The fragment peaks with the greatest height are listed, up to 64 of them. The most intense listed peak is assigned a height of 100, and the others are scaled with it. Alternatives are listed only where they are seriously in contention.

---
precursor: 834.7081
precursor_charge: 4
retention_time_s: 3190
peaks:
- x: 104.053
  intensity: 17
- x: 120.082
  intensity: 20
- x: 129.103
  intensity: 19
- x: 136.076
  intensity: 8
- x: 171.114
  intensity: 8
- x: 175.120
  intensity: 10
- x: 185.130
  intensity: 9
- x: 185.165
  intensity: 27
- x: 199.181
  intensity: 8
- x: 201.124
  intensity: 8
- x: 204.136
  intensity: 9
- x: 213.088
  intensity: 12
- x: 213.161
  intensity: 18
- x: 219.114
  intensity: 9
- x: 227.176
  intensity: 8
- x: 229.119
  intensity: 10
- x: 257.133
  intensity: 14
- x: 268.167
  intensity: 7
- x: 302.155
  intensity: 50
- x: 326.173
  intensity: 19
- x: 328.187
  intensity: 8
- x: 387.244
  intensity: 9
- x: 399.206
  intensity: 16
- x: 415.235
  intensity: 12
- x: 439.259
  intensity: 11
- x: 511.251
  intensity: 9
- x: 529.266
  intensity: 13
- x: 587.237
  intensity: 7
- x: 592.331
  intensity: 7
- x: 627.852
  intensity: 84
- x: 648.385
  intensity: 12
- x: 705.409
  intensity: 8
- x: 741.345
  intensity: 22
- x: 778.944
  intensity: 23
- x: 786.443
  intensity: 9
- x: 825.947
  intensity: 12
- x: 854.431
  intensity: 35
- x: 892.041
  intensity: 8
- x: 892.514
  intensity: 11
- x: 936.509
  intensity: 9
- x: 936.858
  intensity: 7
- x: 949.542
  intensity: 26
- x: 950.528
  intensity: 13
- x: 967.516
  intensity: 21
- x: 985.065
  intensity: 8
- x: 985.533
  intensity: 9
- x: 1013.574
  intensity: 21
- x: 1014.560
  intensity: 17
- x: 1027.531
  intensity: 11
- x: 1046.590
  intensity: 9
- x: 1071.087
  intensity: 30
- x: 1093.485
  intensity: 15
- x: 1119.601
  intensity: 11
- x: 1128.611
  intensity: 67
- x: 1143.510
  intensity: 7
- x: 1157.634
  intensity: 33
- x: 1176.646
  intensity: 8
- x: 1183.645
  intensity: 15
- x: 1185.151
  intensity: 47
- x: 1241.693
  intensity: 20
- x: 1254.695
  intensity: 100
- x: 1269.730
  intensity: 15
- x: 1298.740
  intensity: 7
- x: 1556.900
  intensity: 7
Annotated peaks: 120.082 [F immonium], 129.103 [y1-H2O], 171.114 [internal-IG], 185.165 [a2], 199.181 [internal-II-CO], 201.124 [internal-LD-CO], 204.136 [y2], 213.088 [internal-PD], 213.161 [b2], 227.176 [internal-II], 229.119 [internal-LD], 326.173 [internal-PDI], 328.187 [b3], 439.259 [internal-PDII], 511.251 [b5-H2O], 529.266 [b5], 592.331 [y10++], 705.409 [y12++], 741.345 [b7], 778.944 [y13++], 854.431 [b8], 892.041 [y15++], 936.509 [y25+++], 949.542 [y16++], 967.516 [b9], 985.065 [y17++], 1013.574 [y18++], 1046.590 [y9], 1071.087 [y19++], 1119.601 [y20-H2O++], 1128.611 [y20++], 1176.646 [y21-NH3++], 1183.645 [y10], 1185.151 [y21++], 1241.693 [y22++], 1556.900 [y13]
Best hit: VLDSNPDIIIDDGADLIFLIHTERTELIGK
Match confidence: firm
Mods: none; Molecular formula: C149H243N37O49; Monoisotopic mass: 3334.7660 Da; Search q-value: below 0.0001; Organism: Methanococcus maripaludis

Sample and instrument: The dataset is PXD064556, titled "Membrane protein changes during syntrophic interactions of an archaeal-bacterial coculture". Species listed for the study: Nitratidesulfovibrio vulgaris str. Hildenborough and Methanococcus maripaludis S2. Recorded for this sample: material: whole cells; medium: CCMA medium, anaerobic, 37 °C; time: stationary phase. Proteins were subjected to digestion with trypsin. The spectra come from Orbitrap Exploris 480, and fragmentation was by HCD.